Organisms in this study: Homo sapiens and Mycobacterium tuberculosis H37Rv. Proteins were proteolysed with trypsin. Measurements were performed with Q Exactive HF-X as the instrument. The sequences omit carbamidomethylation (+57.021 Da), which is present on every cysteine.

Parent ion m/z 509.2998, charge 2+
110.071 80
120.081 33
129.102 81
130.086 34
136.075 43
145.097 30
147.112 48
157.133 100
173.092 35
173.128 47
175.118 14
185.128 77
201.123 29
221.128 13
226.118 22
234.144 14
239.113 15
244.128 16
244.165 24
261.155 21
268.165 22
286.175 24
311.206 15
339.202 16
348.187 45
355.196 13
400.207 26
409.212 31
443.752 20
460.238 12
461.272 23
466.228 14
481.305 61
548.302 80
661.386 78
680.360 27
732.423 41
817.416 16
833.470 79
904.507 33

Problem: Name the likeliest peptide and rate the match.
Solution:
  LATALSLSNK (99%)

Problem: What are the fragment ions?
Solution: 129.102 [y1-H2O], 130.086 [y1-NH3], 145.097 [int AT-CO], 147.112 [y1], 157.133 [a2], 173.092 [int AT], 173.128 [int LS-CO], 185.128 [b2], 201.123 [int LS], 244.128 [y2-NH3], 261.155 [y2], 268.165 [b3-H2O], 286.175 [b3], 339.202 [b4-H2O], 348.187 [y3], 443.752 [y9-H2O++], 461.272 [y4], 548.302 [y5], 661.386 [y6], 732.423 [y7], 833.470 [y8], 904.507 [y9]

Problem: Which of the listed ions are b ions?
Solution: b2 and b3.

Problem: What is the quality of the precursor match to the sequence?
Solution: The error is -1.5 ppm, given a calculated m/z of 509.3006.

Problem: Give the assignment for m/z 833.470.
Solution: m/z 833.470 is assigned as y8, that is, the last 8 residues (TALSLSNK), charge 1+.

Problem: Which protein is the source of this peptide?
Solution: Apolipoprotein B-100 (APOB, P04114, Homo sapiens), residues 3395 to 3404.